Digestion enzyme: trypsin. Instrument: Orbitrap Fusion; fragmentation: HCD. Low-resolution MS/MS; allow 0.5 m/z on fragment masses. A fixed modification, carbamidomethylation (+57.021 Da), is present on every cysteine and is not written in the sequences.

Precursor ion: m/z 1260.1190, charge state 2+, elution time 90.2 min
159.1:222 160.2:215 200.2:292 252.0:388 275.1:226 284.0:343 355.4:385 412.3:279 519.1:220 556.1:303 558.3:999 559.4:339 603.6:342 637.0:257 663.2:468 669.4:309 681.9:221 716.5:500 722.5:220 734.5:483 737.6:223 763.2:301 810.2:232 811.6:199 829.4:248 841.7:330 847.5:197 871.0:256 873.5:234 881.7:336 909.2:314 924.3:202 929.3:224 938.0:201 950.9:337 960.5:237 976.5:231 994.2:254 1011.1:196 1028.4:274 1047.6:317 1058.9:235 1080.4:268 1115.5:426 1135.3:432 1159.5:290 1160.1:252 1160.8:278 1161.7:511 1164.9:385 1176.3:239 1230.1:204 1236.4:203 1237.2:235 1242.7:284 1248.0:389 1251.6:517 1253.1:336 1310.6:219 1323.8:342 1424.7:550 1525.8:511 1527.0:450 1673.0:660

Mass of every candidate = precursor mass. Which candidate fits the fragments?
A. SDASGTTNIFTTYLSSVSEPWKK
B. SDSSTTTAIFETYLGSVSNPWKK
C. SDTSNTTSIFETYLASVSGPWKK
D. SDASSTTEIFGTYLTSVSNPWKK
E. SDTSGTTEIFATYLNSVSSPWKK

Answer: A, SDASGTTNIFTTYLSSVSEPWKK. Looking at matched b and y ions, we get 18 for A, 5 for B, 3 for C, 5 for D and 4 for E.

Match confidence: firm
Annotated peaks:
159.1	W immonium
275.1	y(2)
519.1	b(6)
558.3	y(4)
559.4	y(4) M+1
734.5	b(8)
829.4	b(9)-H2O
847.5	b(9)
873.5	y(7)
950.9	y(16)^2
960.5	y(8)
976.5	b(10)-H2O
1047.6	y(9)
1080.4	y(19)^2
1159.5	y(21)^2
1160.8	y(10)
1251.6	precursor-H2O^2
1323.8	y(11)
1424.7	y(12)
1525.8	y(13)
1527.0	y(13) M+1
1673.0	y(14)